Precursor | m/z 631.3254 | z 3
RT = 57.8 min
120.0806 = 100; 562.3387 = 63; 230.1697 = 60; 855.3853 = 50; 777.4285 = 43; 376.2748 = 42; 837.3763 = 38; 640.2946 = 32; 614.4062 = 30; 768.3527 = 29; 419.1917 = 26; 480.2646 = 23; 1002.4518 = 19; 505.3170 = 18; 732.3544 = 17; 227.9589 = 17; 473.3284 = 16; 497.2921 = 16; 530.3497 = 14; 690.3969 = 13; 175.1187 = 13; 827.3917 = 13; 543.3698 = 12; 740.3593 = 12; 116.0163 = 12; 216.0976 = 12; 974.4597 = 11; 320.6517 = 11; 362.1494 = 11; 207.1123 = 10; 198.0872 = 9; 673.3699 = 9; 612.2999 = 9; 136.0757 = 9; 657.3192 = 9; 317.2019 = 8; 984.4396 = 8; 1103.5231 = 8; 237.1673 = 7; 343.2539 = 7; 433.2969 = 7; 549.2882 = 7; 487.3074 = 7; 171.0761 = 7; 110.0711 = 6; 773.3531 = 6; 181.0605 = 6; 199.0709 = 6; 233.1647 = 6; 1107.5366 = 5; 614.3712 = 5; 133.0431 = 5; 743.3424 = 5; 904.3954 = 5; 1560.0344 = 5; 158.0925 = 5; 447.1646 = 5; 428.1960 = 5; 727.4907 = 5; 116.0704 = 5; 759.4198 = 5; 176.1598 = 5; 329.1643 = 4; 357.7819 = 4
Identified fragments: 120.0806 (imm F), 562.3387 (y3), 230.1697 (intact tag), 855.3853 (b5), 777.4285 (y5), 376.2748 (y1), 837.3763 (b5-H2O), 640.2946 (b3), 768.3527 (b4), 480.2646 (b2), 1002.4518 (b6), 505.3170 (y2), 690.3969 (y4), 827.3917 (a5), 740.3593 (a4), 216.0976 (internal QS), 974.4597 (a6), 198.0872 (internal QS-H2O), 673.3699 (y4-NH3), 612.2999 (a3), 136.0757 (imm Y), 317.2019 (b1), 984.4396 (b6-H2O), 487.3074 (y2-H2O), 133.0431 (imm C(cam)), 759.4198 (y5-H2O)
Assignment: [TMT6plex]-SYC[Carbamidomethyl]QSFISQGEK[TMT6plex], probability 99%
Calculated monoisotopic mass: 1890.9551 Da
Bonds covered: 11 of 11
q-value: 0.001
Cleavage: one end was not made by the enzyme
Stretches of unproven order: none

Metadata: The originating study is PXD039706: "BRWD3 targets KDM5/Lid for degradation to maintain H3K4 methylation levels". Source organism: Drosophila melanogaster. Sample conditions: material: embryos; time: 18-24 h after egg laying; extract: anti-HA immunoprecipitation; mixed conditions: BRWD3-HA IP and Oregon-R control IP, 3 replicates each. The peptides result from digestion with trypsin. Mass spectrometer: Orbitrap Fusion. Fragmentation method: HCD.